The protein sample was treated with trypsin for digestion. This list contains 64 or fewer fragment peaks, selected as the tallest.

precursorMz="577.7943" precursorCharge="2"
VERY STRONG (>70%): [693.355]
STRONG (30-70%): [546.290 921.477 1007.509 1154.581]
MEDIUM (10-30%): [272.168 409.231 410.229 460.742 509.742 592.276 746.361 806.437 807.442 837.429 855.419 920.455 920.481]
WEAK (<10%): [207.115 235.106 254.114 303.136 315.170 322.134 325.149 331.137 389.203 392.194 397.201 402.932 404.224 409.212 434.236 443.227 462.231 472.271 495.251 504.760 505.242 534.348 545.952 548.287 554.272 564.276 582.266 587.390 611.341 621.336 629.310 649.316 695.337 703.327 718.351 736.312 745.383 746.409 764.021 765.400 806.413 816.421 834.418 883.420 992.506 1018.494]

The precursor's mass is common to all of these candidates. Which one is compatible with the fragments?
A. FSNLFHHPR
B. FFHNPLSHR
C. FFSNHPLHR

Best fit: A
Ion types: b and y; matched: 12 for A, 1 for B and 1 for C.

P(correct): 99%
Peaks accounted for:
207.115	a2
235.106	b2
272.168	y2
331.137	b3-H2O
409.231	y3
434.236	a4
460.742	y7²⁺
462.231	b4
495.251	y8-H2O²⁺
546.290	y4
592.276	b5-NH3
693.355	y5
746.361	b6
806.437	y6
855.419	a7
883.420	b7
920.481	y7
1007.509	y8
1154.581	precursor